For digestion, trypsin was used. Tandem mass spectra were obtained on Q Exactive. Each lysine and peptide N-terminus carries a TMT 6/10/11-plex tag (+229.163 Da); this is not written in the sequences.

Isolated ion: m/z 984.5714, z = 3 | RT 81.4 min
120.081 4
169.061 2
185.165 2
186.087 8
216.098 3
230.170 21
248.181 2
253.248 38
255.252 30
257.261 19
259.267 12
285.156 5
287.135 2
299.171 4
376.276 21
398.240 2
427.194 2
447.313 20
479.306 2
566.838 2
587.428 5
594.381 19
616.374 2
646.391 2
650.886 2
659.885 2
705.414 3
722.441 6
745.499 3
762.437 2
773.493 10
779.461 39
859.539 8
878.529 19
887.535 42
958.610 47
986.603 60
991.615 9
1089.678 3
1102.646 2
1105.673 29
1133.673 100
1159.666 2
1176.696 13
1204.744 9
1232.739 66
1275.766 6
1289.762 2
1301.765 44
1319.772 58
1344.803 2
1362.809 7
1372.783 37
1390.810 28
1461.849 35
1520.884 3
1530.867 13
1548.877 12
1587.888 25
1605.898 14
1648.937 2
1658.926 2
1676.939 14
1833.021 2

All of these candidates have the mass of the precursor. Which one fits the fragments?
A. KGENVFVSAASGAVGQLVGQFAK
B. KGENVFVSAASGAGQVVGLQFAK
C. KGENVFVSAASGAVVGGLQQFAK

A, sequence KGENVFVSAASGAVGQLVGQFAK. Counting the matched b and y ions gives 22 for A, 18 for B and 18 for C.

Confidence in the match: 0.99
Fragment annotation: Imm-F at 120.081, int(GQ) at 186.087, int(ASG) at 216.098, whole tag at 230.170, int(VGQ) at 285.156, int(AASG) at 287.135, int(GQL) at 299.171, y1 at 376.276, int(VGQL) at 398.240, y2 at 447.313, b1 at 587.428, y3 at 594.381, y4-NH3 at 705.414, y4 at 722.441, a3 at 745.499, y5-NH3 at 762.437, b3 at 773.493, y5 at 779.461, a4 at 859.539, y6 at 878.529, b4 at 887.535, a5 at 958.610, b5 at 986.603, y7 at 991.615, y8-NH3 at 1102.646, a6 at 1105.673, b6 at 1133.673, y9-NH3 at 1159.666, y9 at 1176.696, a7 at 1204.744, b7 at 1232.739, y10 at 1275.766, b8-H2O at 1301.765, b8 at 1319.772, a9 at 1362.809, b9 at 1390.810, b10 at 1461.849, a11 at 1520.884, b11-H2O at 1530.867, b11 at 1548.877, b12-H2O at 1587.888, b12 at 1605.898, a13 at 1648.937, b13-H2O at 1658.926, b13 at 1676.939, b15 at 1833.021